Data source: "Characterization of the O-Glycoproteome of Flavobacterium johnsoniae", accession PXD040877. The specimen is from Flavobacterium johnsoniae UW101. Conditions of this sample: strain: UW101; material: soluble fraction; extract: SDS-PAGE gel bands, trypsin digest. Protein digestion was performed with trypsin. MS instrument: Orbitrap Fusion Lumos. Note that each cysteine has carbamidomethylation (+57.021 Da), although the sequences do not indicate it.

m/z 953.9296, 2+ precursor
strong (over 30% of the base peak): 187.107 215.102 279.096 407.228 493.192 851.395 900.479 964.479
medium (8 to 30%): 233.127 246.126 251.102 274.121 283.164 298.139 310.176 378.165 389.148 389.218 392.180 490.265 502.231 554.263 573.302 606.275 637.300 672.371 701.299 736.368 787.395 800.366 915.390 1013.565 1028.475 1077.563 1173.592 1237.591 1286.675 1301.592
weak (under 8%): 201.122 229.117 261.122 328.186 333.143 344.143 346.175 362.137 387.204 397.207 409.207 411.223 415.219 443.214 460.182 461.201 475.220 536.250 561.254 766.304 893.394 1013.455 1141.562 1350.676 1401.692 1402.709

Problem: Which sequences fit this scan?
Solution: DVYDLCILDVM(ox)M(ox)PYK [secure]

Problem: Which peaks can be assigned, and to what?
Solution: 187.107: a2, 215.102: b2, 310.176: y2, 328.186: internal LDV, 362.137: internal DVM(ox), 378.165: b3, 387.204: internal LCI, 389.148: internal DLC, 389.218: y3-H2O, 392.180: internal YDL, 407.228: y3, 475.220: internal LDVM(ox), 490.265: y4-CH4SO, 493.192: b4, 502.231: internal DLCI, 536.250: y4-H2O, 554.263: y4, 606.275: b5, 637.300: y5-CH4SO, 701.299: y5, 736.368: y6-CH4SO, 766.304: b6, 800.366: y6, 851.395: y7-CH4SO, 915.390: y7, 964.479: y8-CH4SO, 1028.475: y8, 1077.563: y9-CH4SO, 1141.562: y9, 1237.591: y10-CH4SO, 1301.592: y10, 1350.676: y11-CH4SO

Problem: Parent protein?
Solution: Two component transcriptional regulator, winged helix family (Fjoh_3460, A5FEA3), residues 48 to 62.